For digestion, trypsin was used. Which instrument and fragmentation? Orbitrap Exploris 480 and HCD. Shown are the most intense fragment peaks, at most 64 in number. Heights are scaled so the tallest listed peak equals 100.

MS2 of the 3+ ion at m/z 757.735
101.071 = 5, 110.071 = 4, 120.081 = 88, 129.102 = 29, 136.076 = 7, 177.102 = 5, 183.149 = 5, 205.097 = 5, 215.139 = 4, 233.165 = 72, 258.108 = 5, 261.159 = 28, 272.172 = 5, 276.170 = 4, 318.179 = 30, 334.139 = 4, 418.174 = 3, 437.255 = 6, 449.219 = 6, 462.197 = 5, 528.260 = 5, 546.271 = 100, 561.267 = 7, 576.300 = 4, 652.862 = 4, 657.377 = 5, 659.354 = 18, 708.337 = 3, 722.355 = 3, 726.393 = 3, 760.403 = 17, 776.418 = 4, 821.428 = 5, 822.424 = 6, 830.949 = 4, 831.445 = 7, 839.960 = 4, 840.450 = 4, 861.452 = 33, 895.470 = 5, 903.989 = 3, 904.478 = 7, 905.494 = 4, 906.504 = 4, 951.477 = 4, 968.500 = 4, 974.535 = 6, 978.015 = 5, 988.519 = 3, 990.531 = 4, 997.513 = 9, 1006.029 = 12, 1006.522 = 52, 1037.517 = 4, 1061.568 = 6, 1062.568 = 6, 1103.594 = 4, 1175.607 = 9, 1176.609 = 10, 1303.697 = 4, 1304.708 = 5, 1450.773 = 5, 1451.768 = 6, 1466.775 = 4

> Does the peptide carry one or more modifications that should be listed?
No reportable modification.

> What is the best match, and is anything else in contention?
FLGFEQVFKNSLTTLPMGGGK
Estimated probability: 99%
Other candidates: n/a

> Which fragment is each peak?
101.07 (Imm-Q) | 120.08 (Imm-F) | 129.10 (y1-H2O) | 177.10 (internal-GF-CO) | 205.10 (internal-GF) | 215.14 (internal-LT) | 233.17 (a2) | 258.11 (internal-EQ) | 261.16 (b2) | 276.17 (internal-FK) | 318.18 (b3) | 334.14 (internal-GFE) | 449.22 (y5) | 462.20 (internal-GFEQ) | 546.27 (y6) | 659.35 (y7) | 722.36 (b6) | 760.40 (y8) | 821.43 (b7) | 830.95 (y16-NH3 2+) | 831.45 (y16-NH3 2+ isotope) | 861.45 (y9) | 895.47 (y17-NH3 2+) | 903.99 (y17 2+) | 951.48 (b8-NH3) | 968.50 (b8) | 974.54 (y10) | 997.51 (b18-NH3 2+) | 1006.03 (b18 2+) | 1061.57 (y11) | 1062.57 (y20 2+) | 1175.61 (y12) | 1176.61 (y12 isotope) | 1303.70 (y13) | 1304.71 (y13 isotope) | 1450.77 (y14) | 1451.77 (y14 isotope)

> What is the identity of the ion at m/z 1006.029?
What appears at m/z 1006.029 is b18 2+, namely the first 18 residues (FLGFEQVFKNSLTTLPMG), charge 2+.

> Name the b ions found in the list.
b2, b3, b6, b7, b8 and b18.

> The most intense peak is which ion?
It is y6 at m/z 546.271: the last 6 residues (PMGGGK), charge 1+.

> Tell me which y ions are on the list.
y5, y6, y7, y8, y9, y10, y11, y12, y13, y14, y17 and y20.